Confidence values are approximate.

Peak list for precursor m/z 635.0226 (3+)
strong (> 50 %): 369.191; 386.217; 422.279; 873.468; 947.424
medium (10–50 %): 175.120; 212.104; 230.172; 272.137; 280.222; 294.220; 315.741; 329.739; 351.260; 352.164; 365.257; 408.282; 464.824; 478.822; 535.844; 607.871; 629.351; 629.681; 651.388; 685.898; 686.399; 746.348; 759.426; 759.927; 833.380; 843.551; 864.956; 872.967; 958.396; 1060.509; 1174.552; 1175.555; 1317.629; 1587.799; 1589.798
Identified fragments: {"175.120": "y1", "212.104": "internal PN", "230.172": "cleaved tag", "272.137": "y2-NH3", "294.220": "b1++", "329.739": "b2++", "365.257": "b3++", "369.191": "y3-NH3", "386.217": "y3", "422.279": "b4++", "478.822": "b5++", "535.844": "b6++", "607.871": "b8++", "629.351": "precursor-NH3+++", "651.388": "b9++", "685.898": "b10-H2O++", "686.399": "b10-H2O++ isotope", "746.348": "y7", "759.426": "b11++", "759.927": "b11++ isotope", "833.380": "y8", "843.551": "b4", "947.424": "y9", "1060.509": "y10", "1174.552": "y11", "1175.555": "y11 isotope"}
Hits:
1) [+229.1629]-K[+229.1629]AANINSGSSEPNR (99%)
PTMs: a TMT 6/10/11-plex tag on the N-terminus and a TMT 6/10/11-plex tag on K1
Mass error: +7.1 ppm
Matched intensity: 68%
Bond coverage: 11 of 13
Source protein: Large ribosomal subunit protein uL11 (rplK, B8G1V0)
Residues: 81-94
Taxon: Desulfitobacterium hafniense
Residues the ladder does not order: S10-E11, P12-N13

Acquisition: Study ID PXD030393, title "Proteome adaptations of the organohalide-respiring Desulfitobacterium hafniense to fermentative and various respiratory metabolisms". The analysed material came from Desulfitobacterium hafniense DCB-2. Sample conditions: strain: DCB-2; material: cells; extract: OFF-Gel peptide fraction; fraction: 12. Peptides were produced with trypsin as the protease. Instrument: Orbitrap Fusion Lumos; fragmentation: HCD.